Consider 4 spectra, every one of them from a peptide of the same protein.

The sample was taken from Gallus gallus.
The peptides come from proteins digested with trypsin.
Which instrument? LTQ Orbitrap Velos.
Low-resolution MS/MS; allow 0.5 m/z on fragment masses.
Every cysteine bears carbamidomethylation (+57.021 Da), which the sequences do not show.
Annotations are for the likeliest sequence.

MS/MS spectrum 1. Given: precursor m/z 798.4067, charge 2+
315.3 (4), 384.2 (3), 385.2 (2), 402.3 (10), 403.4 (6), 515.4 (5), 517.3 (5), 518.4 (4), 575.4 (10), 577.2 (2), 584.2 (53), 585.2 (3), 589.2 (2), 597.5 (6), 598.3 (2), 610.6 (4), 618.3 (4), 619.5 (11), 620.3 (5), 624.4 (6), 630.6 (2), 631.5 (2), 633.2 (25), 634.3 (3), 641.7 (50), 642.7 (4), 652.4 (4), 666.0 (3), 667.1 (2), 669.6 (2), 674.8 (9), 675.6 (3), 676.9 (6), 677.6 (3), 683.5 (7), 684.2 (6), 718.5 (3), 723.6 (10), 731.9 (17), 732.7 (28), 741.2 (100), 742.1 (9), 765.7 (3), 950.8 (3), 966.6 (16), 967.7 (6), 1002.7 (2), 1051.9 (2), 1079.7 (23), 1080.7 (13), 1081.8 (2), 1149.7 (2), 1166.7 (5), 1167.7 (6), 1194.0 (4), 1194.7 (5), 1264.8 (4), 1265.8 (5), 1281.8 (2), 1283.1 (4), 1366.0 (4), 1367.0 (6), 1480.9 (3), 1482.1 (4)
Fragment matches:
* 517.3 = y5
* 641.7 = y12++
* 315.3 = b3
* 624.4 = b6
* 966.6 = b9
* 1079.7 = b10
* 1366.0 = b13
* 1480.9 = b14
* 741.2 = b14++
* 1166.7 = y11-H2O
* 1167.7 = y11-NH3
* 584.2 = y11-H2O++
* 731.9 = b14-H2O++
* 967.7 = b9 13C
* 1080.7 = b10 13C
* 1482.1 = b14 13C
Candidate peptides:
* GWAPPDKTIINATDP (confidence 99%)

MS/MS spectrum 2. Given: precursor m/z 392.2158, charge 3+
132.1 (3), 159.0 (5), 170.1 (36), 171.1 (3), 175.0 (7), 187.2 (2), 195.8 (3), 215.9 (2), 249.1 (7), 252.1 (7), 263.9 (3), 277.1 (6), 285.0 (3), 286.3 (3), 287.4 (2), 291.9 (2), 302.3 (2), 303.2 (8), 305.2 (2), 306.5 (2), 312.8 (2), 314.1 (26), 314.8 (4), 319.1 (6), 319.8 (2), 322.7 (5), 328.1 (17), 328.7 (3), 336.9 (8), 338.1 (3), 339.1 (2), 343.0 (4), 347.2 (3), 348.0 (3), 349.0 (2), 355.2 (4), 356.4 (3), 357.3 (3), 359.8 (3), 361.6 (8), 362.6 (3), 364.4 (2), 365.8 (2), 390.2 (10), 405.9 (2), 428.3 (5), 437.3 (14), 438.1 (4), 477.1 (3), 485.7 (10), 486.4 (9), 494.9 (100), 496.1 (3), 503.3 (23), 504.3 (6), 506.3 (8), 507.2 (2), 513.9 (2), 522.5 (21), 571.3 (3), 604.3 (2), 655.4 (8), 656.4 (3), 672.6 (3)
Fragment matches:
* 303.2 = y2
* 390.2 = y3
* 503.3 = y4
* 604.3 = y5
* 494.9 = y8++
* 571.3 = b4
* 328.1 = b5-NH3++ or b5-H2O++
* 504.3 = y4 13C
Candidate peptides:
* WDRLTLSQR (confidence 99%)

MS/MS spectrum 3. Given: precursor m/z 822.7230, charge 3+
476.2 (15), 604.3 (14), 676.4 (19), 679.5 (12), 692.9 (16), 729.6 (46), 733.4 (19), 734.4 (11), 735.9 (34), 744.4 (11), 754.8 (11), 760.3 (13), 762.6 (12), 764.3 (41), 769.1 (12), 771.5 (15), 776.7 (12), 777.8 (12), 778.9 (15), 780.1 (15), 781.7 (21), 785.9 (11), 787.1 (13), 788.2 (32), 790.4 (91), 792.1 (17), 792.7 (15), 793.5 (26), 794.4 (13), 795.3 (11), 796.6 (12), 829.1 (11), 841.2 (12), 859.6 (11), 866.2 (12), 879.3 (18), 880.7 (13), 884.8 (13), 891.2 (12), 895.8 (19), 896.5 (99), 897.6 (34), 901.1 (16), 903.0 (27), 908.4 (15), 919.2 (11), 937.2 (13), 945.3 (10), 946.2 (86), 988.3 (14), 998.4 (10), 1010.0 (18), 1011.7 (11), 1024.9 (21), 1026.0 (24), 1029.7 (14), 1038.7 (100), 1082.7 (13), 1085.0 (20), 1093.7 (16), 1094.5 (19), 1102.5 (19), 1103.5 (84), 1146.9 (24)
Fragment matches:
* 476.2 = y3
* 604.3 = y4
* 733.4 = y5
* 896.5 = y6
* 764.3 = y11++
* 1102.5 = y17++
* 676.4 = b6
* 692.9 = b12++
* 785.9 = b13++
* 734.4 = y5 13C
* 897.6 = y6 13C
Candidate peptides:
* VYEGKVYTGLCNWYEKWDR (confidence 99%)

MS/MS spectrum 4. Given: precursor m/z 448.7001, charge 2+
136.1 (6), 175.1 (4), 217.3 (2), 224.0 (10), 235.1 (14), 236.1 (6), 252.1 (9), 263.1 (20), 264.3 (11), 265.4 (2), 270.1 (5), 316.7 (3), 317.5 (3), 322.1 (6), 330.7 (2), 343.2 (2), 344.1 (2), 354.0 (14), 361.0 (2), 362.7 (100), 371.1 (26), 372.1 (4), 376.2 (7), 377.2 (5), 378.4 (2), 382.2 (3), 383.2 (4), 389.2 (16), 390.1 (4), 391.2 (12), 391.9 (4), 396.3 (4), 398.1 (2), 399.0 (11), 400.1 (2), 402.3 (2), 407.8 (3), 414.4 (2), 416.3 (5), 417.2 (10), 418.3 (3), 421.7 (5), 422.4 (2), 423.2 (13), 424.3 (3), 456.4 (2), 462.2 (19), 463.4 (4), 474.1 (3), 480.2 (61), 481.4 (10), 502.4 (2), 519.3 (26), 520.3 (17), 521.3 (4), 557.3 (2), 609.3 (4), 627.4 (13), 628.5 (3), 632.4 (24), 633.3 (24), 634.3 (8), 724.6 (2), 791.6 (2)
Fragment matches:
* 175.1 = y1
* 322.1 = y2
* 423.2 = y3
* 480.2 = y4
* 627.4 = y5
* 362.7 = y6++
* 391.2 = y7++
* 270.1 = b3
* 417.2 = b4
* 474.1 = b5
* 462.2 = y4-H2O
* 609.3 = y5-H2O
* 252.1 = b3-H2O
* 389.2 = a4
* 418.3 = b4 13C
* 424.3 = y3 13C
* 463.4 = y4-H2O 13C
* 481.4 = y4 13C
* 628.5 = y5 13C
Candidate peptides:
* DGPFGTM(ox)R (confidence 99%)

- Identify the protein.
  Metalloproteinase inhibitor 3 (TIMP3, P26652).

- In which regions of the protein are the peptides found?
  DGPFGTMR (55-62), VYEGKVYTGLCNWYEKWDR (109-127), WDRLTLSQR (125-133), GWAPPDKTIINATDP (198-212).

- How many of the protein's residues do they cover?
  Residue count: 48 covered of 212 total (23%).